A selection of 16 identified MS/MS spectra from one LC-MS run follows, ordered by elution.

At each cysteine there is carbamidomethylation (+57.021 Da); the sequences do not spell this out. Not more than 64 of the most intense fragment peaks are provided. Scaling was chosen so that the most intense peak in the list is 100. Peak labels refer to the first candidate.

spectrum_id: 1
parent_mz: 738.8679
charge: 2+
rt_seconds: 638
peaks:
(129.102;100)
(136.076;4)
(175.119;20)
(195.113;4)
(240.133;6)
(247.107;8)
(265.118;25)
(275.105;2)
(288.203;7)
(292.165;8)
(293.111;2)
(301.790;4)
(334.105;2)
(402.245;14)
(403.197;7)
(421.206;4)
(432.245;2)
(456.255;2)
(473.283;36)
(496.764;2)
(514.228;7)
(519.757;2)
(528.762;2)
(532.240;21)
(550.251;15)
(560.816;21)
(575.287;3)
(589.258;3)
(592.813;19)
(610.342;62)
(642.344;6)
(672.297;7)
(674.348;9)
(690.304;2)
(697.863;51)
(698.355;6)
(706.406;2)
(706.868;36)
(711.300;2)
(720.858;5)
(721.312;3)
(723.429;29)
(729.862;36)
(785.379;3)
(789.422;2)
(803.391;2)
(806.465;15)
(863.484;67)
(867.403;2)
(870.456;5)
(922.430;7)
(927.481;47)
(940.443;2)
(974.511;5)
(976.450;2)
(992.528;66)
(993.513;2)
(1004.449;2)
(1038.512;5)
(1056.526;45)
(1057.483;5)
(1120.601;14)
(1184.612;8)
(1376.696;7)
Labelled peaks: 175.119 y1 | 288.203 y2 | 402.245 y3 | 473.283 y4 | 610.342 y5 | 723.429 y6 | 870.456 y7 | 927.481 y8 | 1056.526 y9 | 528.762 y9^2 | 1184.612 y10 | 592.813 y10^2 | 674.348 y11^2 | 293.111 b2 | 421.206 b3 | 550.251 b4 | 1004.449 b8 | 456.255 y4-NH3 | 706.406 y6-NH3 | 806.465 y7-CH4SO | 863.484 y8-CH4SO | 992.528 y9-CH4SO | 1038.512 y9-H2O | 496.764 y9-CH4SO^2 | 519.757 y9-H2O^2 | 560.816 y10-CH4SO^2 | 642.344 y11-CH4SO^2 | 275.105 b2-H2O | 403.197 b3-H2O | 532.240 b4-H2O | 589.258 b5-H2O | 690.304 b6-CH4SO | 803.391 b7-CH4SO | 1057.483 b9-H2O | 265.118 a2 | 976.450 a8 | 706.868 parent-CH4SO^2 | 729.862 parent-H2O^2 | 292.165 internal YK | 334.105 internal EGM(+15.99) | 136.076 Y immonium
Leading candidate: EYKEGM(+15.99)IHANIR - 99%

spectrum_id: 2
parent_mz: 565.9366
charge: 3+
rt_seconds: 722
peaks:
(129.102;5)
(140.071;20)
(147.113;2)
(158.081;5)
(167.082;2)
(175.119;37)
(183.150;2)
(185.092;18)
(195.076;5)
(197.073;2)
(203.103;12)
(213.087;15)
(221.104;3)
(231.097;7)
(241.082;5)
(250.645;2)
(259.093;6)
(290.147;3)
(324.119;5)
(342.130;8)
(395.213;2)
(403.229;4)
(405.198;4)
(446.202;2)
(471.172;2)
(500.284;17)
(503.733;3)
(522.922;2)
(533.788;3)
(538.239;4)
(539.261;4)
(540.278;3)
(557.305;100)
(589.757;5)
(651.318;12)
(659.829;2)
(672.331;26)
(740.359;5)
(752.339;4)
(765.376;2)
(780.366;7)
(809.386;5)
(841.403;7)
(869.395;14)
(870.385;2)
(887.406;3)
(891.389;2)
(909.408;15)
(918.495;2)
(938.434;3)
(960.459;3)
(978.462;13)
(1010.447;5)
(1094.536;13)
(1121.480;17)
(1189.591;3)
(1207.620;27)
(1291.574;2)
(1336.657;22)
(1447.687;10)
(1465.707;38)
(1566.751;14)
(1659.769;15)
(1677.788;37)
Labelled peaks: 175.119 y1 | 290.147 y2 | 403.229 y3 | 500.284 y4 | 250.645 y4^2 | 557.305 y5 | 672.331 y6 | 809.386 y7 | 405.198 y7^2 | 938.434 y8 | 1094.536 y9 | 1207.620 y10 | 1336.657 y11 | 1465.707 y12 | 1566.751 y13 | 522.922 y13^3 | 231.097 b2 | 887.406 b7 | 540.278 y5-NH3 | 539.261 y9-NH3^2 | 659.829 y11-H2O^2 | 1447.687 y12-H2O | 213.087 b2-H2O | 342.130 b3-H2O | 471.172 b4-H2O | 740.359 b6-H2O | 869.395 b7-H2O | 870.385 b7-NH3 | 503.733 b8-H2O^2 | 1121.480 b9-H2O | 589.757 b10-H2O^2 | 752.339 b13-H2O^2 | 203.103 a2 | 241.082 internal EE-H2O | 259.093 internal EE | 538.239 internal REHD
Leading candidate: ETEELREHDGPIDR - 99%

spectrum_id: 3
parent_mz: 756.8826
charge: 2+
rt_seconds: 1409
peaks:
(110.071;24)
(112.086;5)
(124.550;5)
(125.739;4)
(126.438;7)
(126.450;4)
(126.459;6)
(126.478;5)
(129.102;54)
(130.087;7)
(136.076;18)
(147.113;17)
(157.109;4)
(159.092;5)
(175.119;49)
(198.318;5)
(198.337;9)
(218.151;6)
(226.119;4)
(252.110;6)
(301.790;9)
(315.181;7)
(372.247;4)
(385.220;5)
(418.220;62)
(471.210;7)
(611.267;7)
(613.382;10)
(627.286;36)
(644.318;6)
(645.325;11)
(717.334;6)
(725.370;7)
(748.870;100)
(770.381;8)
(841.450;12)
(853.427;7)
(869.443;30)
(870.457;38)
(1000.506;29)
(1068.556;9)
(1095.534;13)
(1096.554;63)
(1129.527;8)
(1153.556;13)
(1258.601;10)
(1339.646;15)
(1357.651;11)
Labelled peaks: 175.119 y1 | 418.220 y3 | 644.318 y5 | 385.220 b3 | 770.381 b6 | 869.443 b7 | 157.109 y1-H2O | 627.286 y5-NH3 | 725.370 y6-H2O | 853.427 y7-H2O | 841.450 a7 | 112.086 R-NH3 immonium | 159.092 W immonium
Leading candidate: RVEEQQVPEGWR - 90%

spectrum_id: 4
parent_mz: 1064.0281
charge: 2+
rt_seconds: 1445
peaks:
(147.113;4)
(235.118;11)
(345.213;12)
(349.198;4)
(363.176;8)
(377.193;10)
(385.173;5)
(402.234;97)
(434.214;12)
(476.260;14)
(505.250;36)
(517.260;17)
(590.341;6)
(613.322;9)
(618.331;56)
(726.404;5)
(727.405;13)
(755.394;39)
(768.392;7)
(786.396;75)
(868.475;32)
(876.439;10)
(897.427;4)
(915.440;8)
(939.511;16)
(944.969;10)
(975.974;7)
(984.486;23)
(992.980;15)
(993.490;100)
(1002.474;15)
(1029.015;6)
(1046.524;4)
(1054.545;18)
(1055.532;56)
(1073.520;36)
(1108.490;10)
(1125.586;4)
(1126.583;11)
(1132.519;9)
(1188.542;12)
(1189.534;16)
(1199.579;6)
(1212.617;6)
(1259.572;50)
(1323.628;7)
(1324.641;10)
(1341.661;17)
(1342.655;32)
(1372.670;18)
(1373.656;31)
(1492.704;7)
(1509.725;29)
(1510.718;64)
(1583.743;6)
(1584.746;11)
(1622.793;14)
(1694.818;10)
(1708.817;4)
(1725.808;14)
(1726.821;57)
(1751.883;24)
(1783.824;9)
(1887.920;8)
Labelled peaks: 147.113 y1 | 345.213 y3 | 402.234 y4 | 517.260 y5 | 786.396 y8 | 915.440 y9 | 1002.474 y10 | 1073.520 y11 | 1188.542 y12 | 1259.572 y13 | 1372.670 y14 | 1622.793 y16 | 1887.920 y19 | 992.980 y20^2 | 377.193 b4 | 434.214 b5 | 505.250 b6 | 618.331 b7 | 755.394 b8 | 868.475 b9 | 939.511 b10 | 1054.545 b11 | 1125.586 b12 | 1212.617 b13 | 1341.661 b14 | 1509.725 b16 | 1725.808 b18 | 768.392 y8-H2O | 897.427 y9-H2O | 1492.704 y15-NH3 | 984.486 y20-NH3^2 | 1323.628 b14-H2O | 349.198 a4 | 590.341 a7 | 235.118 internal PH | 363.176 internal APHG | 385.173 internal ASEP | 476.260 internal PHGAI | 613.322 internal PHGAIH | 1324.641 b14-H2O M+1
Leading candidate: AAPHGAIHLADASEPATDGPTK - 99%

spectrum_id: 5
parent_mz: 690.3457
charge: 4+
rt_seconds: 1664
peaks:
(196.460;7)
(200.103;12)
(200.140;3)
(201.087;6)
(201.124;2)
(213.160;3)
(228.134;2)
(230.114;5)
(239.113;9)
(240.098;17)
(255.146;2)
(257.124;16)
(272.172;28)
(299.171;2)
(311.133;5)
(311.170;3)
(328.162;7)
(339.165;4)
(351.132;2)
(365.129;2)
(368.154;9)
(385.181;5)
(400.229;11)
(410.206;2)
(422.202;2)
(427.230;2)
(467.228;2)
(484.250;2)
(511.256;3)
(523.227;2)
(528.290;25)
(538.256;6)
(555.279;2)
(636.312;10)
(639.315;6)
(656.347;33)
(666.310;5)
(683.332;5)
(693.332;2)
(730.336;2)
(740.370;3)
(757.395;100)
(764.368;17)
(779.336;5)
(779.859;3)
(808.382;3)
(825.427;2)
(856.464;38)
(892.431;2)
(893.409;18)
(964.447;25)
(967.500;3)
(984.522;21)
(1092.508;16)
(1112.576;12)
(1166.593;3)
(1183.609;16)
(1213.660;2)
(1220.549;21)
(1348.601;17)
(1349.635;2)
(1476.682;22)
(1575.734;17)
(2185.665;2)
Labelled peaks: 272.172 y2 | 400.229 y3 | 528.290 y4 | 656.347 y5 | 757.395 y6 | 856.464 y7 | 984.522 y8 | 1112.576 y9 | 1183.609 y10 | 201.087 b2 | 523.227 b5 | 636.312 b6 | 764.368 b7 | 893.409 b8 | 964.447 b9 | 1092.508 b10 | 1220.549 b11 | 1476.682 b13 | 1575.734 b14 | 255.146 y2-NH3 | 511.256 y4-NH3 | 639.315 y5-NH3 | 740.370 y6-NH3 | 967.500 y8-NH3 | 484.250 y8-NH3^2 | 1166.593 y10-NH3 | 825.427 y14-NH3^2 | 240.098 b3-H2O | 368.154 b4-H2O | 666.310 b12-NH3^2 | 730.336 b13-NH3^2 | 779.859 b14-NH3^2 | 230.114 a3 | 200.103 internal AQ | 200.140 internal QV-CO | 201.124 internal VT | 228.134 internal QV | 257.124 internal QQ | 299.171 internal QVA | 328.162 internal AQQ | 385.181 internal QQQ | 427.230 internal QQVA
Leading candidate: AEGQHLQEAQQQQVAQQVTQQQPR - 99%

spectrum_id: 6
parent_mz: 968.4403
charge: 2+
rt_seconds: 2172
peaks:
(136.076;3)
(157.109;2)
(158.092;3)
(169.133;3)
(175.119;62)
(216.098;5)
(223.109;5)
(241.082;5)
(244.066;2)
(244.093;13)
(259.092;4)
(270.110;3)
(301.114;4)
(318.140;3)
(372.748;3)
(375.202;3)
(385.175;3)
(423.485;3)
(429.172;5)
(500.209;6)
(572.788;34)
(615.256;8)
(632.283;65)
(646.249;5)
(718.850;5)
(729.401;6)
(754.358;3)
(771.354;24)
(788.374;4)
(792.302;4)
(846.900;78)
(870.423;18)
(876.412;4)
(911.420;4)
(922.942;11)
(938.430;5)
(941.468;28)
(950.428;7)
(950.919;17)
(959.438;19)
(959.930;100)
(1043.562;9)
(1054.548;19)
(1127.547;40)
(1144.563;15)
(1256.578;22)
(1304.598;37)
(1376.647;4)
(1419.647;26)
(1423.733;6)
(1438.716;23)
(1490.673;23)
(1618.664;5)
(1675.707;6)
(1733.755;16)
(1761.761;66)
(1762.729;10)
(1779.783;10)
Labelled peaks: 175.119 y1 | 375.202 y3 | 632.283 y5 | 788.374 y6 | 1144.563 y9 | 572.788 y9^2 | 754.358 y12^2 | 846.900 y14^2 | 911.420 y15^2 | 244.093 b2 | 301.114 b3 | 429.172 b4 | 500.209 b5 | 1304.598 b11 | 1761.761 b15 | 157.109 y1-H2O | 158.092 y1-NH3 | 615.256 y5-NH3 | 771.354 y6-NH3 | 870.423 y7-NH3 | 941.468 y8-NH3 | 1127.547 y9-NH3 | 1256.578 y10-NH3 | 1419.647 y11-NH3 | 1490.673 y12-NH3 | 646.249 b6-NH3 | 216.098 a2 | 959.438 parent-H2O^2 | 959.930 parent-NH3^2 | 136.076 Y immonium
Leading candidate: NEGQAYEWAVRPCAER - 99%

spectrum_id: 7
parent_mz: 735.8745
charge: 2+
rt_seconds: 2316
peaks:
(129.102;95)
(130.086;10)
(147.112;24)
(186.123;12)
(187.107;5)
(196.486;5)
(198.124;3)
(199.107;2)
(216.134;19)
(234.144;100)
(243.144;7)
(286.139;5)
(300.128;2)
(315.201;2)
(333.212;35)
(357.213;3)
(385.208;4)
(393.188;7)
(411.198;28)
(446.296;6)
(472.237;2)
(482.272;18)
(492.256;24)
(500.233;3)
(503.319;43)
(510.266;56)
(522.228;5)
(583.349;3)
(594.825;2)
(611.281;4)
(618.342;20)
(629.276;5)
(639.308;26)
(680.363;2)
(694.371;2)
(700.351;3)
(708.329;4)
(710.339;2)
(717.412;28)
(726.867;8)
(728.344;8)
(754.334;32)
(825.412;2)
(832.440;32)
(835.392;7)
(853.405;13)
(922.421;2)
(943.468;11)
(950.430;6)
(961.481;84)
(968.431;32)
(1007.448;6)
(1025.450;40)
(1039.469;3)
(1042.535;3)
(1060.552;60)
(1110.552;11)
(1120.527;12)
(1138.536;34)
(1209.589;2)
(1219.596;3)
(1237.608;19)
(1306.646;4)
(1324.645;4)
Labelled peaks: 147.112 y1 | 234.144 y2 | 333.212 y3 | 446.296 y4 | 503.319 y5 | 618.342 y6 | 717.412 y7 | 832.440 y8 | 961.481 y9 | 1060.552 y10 | 594.825 y11^2 | 680.363 y14^2 | 411.198 b5 | 510.266 b6 | 639.308 b7 | 754.334 b8 | 853.405 b9 | 968.431 b10 | 1025.450 b11 | 1138.536 b12 | 1237.608 b13 | 1324.645 b14 | 129.102 y1-H2O | 130.086 y1-NH3 | 216.134 y2-H2O | 315.201 y3-H2O | 943.468 y9-H2O | 472.237 y9-H2O^2 | 1042.535 y10-H2O | 393.188 b5-H2O | 492.256 b6-H2O | 835.392 b9-H2O | 1007.448 b11-H2O | 1120.527 b12-H2O | 1219.596 b13-H2O | 482.272 a6 | 825.412 a9 | 726.867 parent-H2O^2 | 186.123 internal GK | 187.107 internal VS | 243.144 internal GGK | 286.139 internal DGL | 357.213 internal KVE | 385.208 internal VDGL
Leading candidate: (-17.03)-QGGGKVEDVDGLVSK - 99%

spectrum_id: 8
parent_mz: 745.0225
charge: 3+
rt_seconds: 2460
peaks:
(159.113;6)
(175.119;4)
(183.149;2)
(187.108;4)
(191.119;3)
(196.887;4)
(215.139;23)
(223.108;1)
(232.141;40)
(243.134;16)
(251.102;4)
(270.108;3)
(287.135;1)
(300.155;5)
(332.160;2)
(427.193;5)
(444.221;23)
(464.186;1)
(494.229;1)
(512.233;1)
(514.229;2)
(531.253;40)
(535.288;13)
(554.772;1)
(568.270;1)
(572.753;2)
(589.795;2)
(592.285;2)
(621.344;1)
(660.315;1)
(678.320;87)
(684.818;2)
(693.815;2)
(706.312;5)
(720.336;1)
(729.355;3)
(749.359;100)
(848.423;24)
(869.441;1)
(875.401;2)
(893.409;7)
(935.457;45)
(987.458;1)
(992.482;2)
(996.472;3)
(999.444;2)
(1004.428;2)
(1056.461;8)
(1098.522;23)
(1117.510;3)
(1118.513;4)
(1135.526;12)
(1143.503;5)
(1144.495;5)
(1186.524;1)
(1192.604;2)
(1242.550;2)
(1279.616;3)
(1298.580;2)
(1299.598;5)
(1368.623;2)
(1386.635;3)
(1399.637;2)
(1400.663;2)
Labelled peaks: 175.119 y1 | 232.141 y2 | 444.221 y4 | 531.253 y5 | 678.320 y6 | 749.359 y7 | 848.423 y8 | 935.457 y9 | 1098.522 y10 | 1399.637 y13 | 243.134 b2 | 300.155 b3 | 512.233 b5 | 706.312 b7 | 1135.526 b11 | 568.270 b11^2 | 1298.580 b12 | 427.193 y4-NH3 | 514.229 y5-NH3 | 660.315 y6-H2O | 987.458 y19-NH3^2 | 494.229 b5-H2O | 1117.510 b11-H2O | 1118.513 b11-NH3 | 1368.623 b13-NH3 | 215.139 a2 | 159.113 internal SV-CO | 187.108 internal SV | 223.108 internal YS-CO | 251.102 internal YS | 270.108 internal GPD | 332.160 internal FSP
Leading candidate: LEGPDGHKDSVYSVAFSPDGR - 99%

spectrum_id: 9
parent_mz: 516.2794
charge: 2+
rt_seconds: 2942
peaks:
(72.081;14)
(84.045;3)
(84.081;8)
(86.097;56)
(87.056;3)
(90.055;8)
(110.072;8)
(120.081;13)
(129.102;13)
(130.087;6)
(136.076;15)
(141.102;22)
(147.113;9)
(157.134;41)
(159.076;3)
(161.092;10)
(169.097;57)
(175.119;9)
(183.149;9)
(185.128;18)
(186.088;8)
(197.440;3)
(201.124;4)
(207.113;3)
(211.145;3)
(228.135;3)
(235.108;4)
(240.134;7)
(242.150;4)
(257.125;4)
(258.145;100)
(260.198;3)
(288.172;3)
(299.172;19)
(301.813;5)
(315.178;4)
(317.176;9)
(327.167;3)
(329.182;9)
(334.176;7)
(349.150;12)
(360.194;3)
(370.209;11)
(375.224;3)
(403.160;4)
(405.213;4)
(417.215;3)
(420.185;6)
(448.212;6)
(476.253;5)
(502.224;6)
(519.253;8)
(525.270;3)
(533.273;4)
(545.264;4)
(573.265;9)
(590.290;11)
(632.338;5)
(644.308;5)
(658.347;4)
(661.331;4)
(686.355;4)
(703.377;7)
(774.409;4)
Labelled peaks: 90.055 y1 | 161.092 y2 | 258.145 y3 | 329.182 y4 | 185.128 b2 | 299.172 b3 | 370.209 b4 | 533.273 b5 | 632.338 b6 | 703.377 b7 | 774.409 b8 | 240.134 y3-H2O | 686.355 b7-NH3 | 157.134 a2 | 141.102 internal AP-CO | 169.097 internal AP | 186.088 internal NA | 207.113 internal AY-CO | 228.135 internal IN | 235.108 internal AY | 242.150 internal VAA | 334.176 internal AYV | 349.150 internal NAY | 405.213 internal AYVA | 72.081 V immonium | 86.097 L/I immonium | 87.056 N immonium | 136.076 Y immonium
Leading candidate: AINAYVAAPAA - 99%

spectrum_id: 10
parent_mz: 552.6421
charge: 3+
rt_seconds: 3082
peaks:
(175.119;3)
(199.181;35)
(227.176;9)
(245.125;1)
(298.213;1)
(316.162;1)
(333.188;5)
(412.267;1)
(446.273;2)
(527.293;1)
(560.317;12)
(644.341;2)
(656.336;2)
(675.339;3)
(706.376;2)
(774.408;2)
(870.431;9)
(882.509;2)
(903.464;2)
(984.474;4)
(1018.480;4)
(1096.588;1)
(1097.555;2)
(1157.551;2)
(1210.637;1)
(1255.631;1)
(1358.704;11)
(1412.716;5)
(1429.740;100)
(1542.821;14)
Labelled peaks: 175.119 y1 | 333.188 y3 | 446.273 y4 | 560.317 y5 | 675.339 y6 | 774.408 y7 | 903.464 y8 | 1018.480 y9 | 644.341 y11^2 | 1358.704 y12 | 1429.740 y13 | 1542.821 y14 | 227.176 b2 | 298.213 b3 | 882.509 b8 | 1096.588 b10 | 1210.637 b11 | 245.125 y2-NH3 | 316.162 y3-NH3 | 1157.551 y10-NH3 | 1412.716 y13-NH3 | 706.376 y13-H2O^2 | 199.181 a2 | 412.267 internal AALR
Leading candidate: LIAALRDEVDNIASR - 99%

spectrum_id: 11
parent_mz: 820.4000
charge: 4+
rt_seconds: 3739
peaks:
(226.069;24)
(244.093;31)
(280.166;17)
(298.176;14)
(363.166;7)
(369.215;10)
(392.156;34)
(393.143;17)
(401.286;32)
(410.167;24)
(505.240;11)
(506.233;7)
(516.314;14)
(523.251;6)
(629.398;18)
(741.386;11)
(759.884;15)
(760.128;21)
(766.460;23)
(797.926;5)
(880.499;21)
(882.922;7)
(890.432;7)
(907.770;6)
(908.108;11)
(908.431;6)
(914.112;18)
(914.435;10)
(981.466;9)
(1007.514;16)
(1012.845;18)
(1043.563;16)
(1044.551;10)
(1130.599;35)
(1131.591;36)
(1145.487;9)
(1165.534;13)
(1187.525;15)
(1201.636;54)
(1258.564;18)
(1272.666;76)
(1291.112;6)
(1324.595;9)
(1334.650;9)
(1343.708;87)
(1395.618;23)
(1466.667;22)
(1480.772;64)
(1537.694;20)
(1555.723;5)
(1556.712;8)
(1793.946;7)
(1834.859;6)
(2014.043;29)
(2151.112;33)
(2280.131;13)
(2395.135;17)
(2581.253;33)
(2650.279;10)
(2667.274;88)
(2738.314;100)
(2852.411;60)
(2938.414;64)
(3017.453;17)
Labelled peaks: 401.286 y3 | 516.314 y4 | 629.398 y5 | 766.460 y6 | 880.499 y7 | 1043.563 y8 | 1130.599 y9 | 1201.636 y10 | 1272.666 y11 | 1343.708 y12 | 1480.772 y13 | 1793.946 y16 | 2014.043 y18 | 1007.514 y18^2 | 2151.112 y19 | 2280.131 y20 | 2395.135 y21 | 2667.274 y24 | 2738.314 y25 | 2938.414 y27 | 244.093 b2 | 1131.591 y20-H2O^2 | 2650.279 y24-NH3 | 3017.453 y28-H2O | 410.167 b4-H2O | 523.251 b5-H2O | 280.166 internal PSL-H2O | 298.176 internal PSL | 369.215 internal PSLA
Leading candidate: ENPSLASGQDEHGYSLIHAAASYNHLDLLR - 99%

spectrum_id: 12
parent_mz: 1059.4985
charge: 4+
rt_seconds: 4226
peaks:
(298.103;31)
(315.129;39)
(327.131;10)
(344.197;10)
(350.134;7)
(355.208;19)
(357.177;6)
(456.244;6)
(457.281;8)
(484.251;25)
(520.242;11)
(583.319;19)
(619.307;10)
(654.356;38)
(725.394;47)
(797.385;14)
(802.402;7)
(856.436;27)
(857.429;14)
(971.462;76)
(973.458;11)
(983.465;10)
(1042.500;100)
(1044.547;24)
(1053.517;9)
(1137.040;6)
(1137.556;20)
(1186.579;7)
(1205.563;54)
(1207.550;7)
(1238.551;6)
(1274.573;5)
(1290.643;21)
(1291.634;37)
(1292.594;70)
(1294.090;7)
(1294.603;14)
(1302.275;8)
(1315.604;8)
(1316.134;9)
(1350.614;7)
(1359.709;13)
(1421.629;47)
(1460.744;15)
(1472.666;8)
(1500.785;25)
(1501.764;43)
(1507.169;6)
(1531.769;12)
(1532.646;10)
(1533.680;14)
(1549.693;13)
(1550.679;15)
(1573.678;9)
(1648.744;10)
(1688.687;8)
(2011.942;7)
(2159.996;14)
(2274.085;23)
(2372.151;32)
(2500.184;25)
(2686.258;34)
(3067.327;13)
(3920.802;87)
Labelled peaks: 355.208 y3 | 484.251 y4 | 583.319 y5 | 654.356 y6 | 725.394 y7 | 856.436 y8 | 971.462 y9 | 1042.500 y10 | 1205.563 y11 | 1292.594 y12 | 1421.629 y13 | 1549.693 y14 | 1648.744 y15 | 3920.802 y35 | 315.129 b3 | 2686.258 b24 | 1274.573 y12-H2O | 298.103 b3-NH3 | 344.197 internal PVF | 350.134 internal YAD | 357.177 internal VQE | 457.281 internal PVFI
Leading candidate: ANEPGTLQYHWSASTEDDKPVFIVQESYADMAAVEAHK - 90%

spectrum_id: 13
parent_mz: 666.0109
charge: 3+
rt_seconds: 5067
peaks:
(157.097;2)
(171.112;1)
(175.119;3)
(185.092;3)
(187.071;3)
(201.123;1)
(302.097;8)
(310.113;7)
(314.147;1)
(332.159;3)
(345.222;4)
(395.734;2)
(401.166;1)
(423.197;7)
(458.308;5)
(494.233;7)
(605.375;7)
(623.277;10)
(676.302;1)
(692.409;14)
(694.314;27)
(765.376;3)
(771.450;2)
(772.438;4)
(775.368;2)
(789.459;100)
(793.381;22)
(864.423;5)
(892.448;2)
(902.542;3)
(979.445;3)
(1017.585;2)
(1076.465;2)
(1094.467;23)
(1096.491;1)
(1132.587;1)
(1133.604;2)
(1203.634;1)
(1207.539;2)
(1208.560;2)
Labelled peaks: 175.119 y1 | 345.222 y3 | 458.308 y4 | 605.375 y5 | 692.409 y6 | 789.459 y7 | 902.542 y8 | 1132.587 y10 | 1203.634 y11 | 310.113 b3 | 423.197 b4 | 494.233 b5 | 623.277 b6 | 694.314 b7 | 793.381 b8 | 864.423 b9 | 979.445 b10 | 1094.467 b11 | 771.450 y7-H2O | 772.438 y7-NH3 | 676.302 b7-H2O | 775.368 b8-H2O | 1076.465 b11-H2O | 157.097 internal PS-CO | 171.112 internal AV | 185.092 internal PS | 187.071 internal AD | 302.097 internal ADD | 314.147 internal PSF-H2O | 332.159 internal PSF | 401.166 internal VADD
Leading candidate: DGHLAEAVADDIPSFIGLR - 99%

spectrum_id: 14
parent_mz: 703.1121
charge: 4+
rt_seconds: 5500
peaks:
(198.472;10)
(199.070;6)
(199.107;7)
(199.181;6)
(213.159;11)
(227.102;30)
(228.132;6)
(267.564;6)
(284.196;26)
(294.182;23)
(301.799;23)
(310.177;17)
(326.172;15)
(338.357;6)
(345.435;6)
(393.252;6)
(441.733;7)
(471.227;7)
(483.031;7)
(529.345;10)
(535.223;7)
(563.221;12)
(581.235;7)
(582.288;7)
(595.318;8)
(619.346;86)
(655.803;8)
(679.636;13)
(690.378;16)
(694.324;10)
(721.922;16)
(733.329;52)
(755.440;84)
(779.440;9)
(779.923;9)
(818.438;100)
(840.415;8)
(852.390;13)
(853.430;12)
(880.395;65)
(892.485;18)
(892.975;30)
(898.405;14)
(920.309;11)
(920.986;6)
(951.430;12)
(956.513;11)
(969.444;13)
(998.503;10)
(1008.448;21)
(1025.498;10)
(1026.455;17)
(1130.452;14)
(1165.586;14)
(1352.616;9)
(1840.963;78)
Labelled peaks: 294.182 y2 | 393.252 y3 | 619.346 y5 | 310.177 y5^2 | 690.378 y6 | 818.438 y8 | 721.922 y13^2 | 779.440 y14^2 | 892.485 y16^2 | 595.318 y16^3 | 1840.963 y17 | 920.986 y17^2 | 956.513 y18^2 | 581.235 b5 | 694.324 b6 | 898.405 b8 | 969.444 b9 | 1026.455 b10 | 563.221 b5-H2O | 733.329 b7-H2O | 880.395 b8-H2O | 951.430 b9-H2O | 1008.448 b10-H2O | 199.107 internal PE-CO | 227.102 internal PE | 284.196 internal LLG | 326.172 internal PEV
Leading candidate: EDQAHLGFAGPEDLRELLGAAPEVFK - 90%

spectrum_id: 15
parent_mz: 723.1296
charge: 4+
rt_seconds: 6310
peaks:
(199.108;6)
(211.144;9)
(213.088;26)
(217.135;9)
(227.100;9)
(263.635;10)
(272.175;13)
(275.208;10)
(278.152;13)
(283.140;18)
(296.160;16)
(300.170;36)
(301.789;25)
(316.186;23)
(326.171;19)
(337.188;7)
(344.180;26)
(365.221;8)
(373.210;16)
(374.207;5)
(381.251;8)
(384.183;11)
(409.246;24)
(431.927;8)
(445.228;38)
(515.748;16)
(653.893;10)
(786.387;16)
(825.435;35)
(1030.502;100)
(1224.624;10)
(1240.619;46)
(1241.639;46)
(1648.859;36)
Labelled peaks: 373.210 y3 | 786.387 y7 | 1030.502 y9 | 515.748 y9^2 | 1240.619 y11 | 1648.859 y15 | 344.180 b3 | 445.228 b4 | 1241.639 b12 | 213.088 b2-H2O | 326.171 b3-H2O | 1224.624 b12-NH3 | 316.186 a3 | 199.108 internal TP | 211.144 internal IP | 227.100 internal PE | 283.140 internal PNA | 296.160 internal PPT | 409.246 internal PPTI
Leading candidate: (+42.01)-STITPNALQSSVPPTIPLPFNGNQPEK - 90%

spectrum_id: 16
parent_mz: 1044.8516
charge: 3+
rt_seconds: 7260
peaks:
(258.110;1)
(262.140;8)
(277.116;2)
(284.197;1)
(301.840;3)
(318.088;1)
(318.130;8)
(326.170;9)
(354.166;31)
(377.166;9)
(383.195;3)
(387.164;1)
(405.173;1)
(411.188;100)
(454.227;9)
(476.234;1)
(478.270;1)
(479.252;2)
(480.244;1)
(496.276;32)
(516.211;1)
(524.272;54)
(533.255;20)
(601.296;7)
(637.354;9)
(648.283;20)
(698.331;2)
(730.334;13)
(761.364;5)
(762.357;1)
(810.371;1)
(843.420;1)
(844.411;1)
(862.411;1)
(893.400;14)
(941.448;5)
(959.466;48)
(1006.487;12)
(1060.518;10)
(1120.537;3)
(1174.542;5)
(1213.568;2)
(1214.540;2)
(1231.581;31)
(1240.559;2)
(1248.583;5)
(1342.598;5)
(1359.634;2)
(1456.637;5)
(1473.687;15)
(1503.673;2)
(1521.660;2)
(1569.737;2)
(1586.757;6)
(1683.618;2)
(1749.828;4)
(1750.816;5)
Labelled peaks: 262.140 y2 | 377.166 y3 | 476.234 y4 | 533.255 y5 | 648.283 y6 | 761.364 y7 | 862.411 y8 | 959.466 y9 | 480.244 y9^2 | 1060.518 y10 | 1174.542 y11 | 1231.581 y12 | 1359.634 y13 | 1473.687 y14 | 1586.757 y15 | 1749.828 y16 | 258.110 b2 | 844.411 y8-H2O | 941.448 y9-H2O | 1213.568 y12-H2O | 1214.540 y12-NH3 | 1342.598 y13-NH3 | 1456.637 y14-NH3 | 1569.737 y15-NH3 | 354.166 b3-NH3 | 411.188 b4-NH3 | 524.272 b5-NH3 | 637.354 b6-NH3 | 277.116 internal FE | 284.197 internal LGL | 326.170 internal PVE | 387.164 internal EQF-H2O | 405.173 internal EQF | 454.227 internal PVEQ | 601.296 internal PVEQF
Leading candidate: QELGLLPVEQFEYLNQGNTPTIDGVDDK - 99%

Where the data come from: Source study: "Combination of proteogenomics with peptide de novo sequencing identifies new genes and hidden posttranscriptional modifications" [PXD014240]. The biological material was derived from Sordaria macrospora. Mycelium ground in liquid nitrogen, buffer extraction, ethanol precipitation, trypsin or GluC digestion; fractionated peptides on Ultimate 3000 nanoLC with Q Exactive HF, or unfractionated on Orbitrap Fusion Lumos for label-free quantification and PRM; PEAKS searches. The sample: strain: R19027 (wild type); genotype: wild type; genome: PRJNA391581; material: mycelium; time: 7 days; medium: BMM liquid medium; method: trypsin digestion, pH 8. Enzyme used for proteolysis: trypsin.